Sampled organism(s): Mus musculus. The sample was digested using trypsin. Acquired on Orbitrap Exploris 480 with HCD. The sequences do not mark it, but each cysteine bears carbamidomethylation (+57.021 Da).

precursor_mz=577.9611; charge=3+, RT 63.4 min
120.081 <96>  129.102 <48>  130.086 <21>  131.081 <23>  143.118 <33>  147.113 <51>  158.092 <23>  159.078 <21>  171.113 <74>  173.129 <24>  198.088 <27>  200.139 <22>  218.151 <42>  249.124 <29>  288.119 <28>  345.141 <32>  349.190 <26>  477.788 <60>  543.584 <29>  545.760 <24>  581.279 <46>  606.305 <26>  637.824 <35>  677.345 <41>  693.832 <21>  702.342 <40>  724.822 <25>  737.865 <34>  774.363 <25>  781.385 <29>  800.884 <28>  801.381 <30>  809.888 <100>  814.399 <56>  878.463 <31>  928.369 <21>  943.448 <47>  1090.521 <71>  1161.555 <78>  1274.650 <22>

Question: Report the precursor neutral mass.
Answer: 1730.861 Da, the result of (m/z minus 1.00728) times 3.

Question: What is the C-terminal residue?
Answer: That is lysine (K).

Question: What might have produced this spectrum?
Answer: IGSAELAFEHAAWMAK [probable]

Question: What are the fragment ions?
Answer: 120.081 [immonium F] | 129.102 [y1-H2O] | 130.086 [y1-NH3] | 131.081 [int. SA-CO] | 143.118 [a2] | 147.113 [y1] | 159.078 [int. SA] | 171.113 [b2] | 200.139 [y2-H2O] | 218.151 [y2] | 288.119 [int. SAE] | 345.141 [int. GSAE] | 349.190 [y3] | 545.760 [y9²⁺] | 581.279 [y10²⁺] | 606.305 [y5] | 637.824 [y11²⁺] | 677.345 [y6] | 693.832 [y12-NH3²⁺] | 702.342 [y12²⁺] | 737.865 [y13²⁺] | 781.385 [y14²⁺] | 800.884 [y15-H2O²⁺] | 801.381 [y15-NH3²⁺] | 809.888 [y15²⁺] | 814.399 [y7] | 943.448 [y8] | 1090.521 [y9] | 1161.555 [y10] | 1274.650 [y11]

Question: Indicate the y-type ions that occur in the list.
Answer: y1, y2, y3, y5, y6, y7, y8, y9, y10, y11, y12, y13, y14 and y15.